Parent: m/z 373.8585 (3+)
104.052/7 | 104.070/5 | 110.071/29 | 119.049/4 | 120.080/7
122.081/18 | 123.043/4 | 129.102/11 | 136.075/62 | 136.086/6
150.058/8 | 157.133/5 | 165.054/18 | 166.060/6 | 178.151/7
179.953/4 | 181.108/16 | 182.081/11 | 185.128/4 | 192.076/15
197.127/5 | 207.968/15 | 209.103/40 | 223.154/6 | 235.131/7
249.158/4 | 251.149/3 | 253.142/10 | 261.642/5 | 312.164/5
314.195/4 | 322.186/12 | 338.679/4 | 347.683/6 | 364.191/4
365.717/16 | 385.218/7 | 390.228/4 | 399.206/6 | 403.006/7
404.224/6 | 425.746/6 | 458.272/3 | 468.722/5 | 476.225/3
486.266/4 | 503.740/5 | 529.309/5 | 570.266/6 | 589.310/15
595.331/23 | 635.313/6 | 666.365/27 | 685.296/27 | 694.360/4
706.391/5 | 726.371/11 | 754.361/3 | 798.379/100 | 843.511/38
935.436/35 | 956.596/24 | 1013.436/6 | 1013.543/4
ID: IAHLDRTMY
Match confidence: firm, 99%
Molecular formula: C49H78N14O14S
Monoisotopic mass: 1118.5543 Da
Precursor error: -0.5 ppm
Matched intensity: 41%
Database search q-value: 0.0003
Observed mass: 1118.554 Da
Order not fixed by the main ion series: none
Fragment assignments: 104.052 is imm. M; 110.071 is imm. H; 136.075 is imm. Y; 157.133 is a2; 182.081 is y1; 185.128 is b2; 322.186 is b3; 385.218 is int LDR; 404.224 is b7^2; 486.266 is int LDRT; 503.740 is y8^2; 570.266 is y4; 685.296 is y5; 706.391 is b6; 798.379 is y6; 935.436 is y7

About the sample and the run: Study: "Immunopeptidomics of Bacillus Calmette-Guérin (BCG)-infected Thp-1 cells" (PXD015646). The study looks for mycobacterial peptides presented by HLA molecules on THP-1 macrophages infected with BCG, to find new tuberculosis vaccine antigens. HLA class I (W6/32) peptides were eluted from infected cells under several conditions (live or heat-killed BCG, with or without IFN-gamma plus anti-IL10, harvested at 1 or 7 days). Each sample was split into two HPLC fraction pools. Conditions of this sample: organism: Homo sapiens infected with Mycobacterium bovis BCG; strain: THP-1; material: macrophage-like cells (PMA-differentiated); treatment: infection with BCG-GFP; extract: HLA class I-bound peptides (W6/32 immunoprecipitation); fraction: pooled odd HPLC fractions. No protease step here; the peptides were measured undigested. These spectra were measured on Orbitrap Fusion Lumos.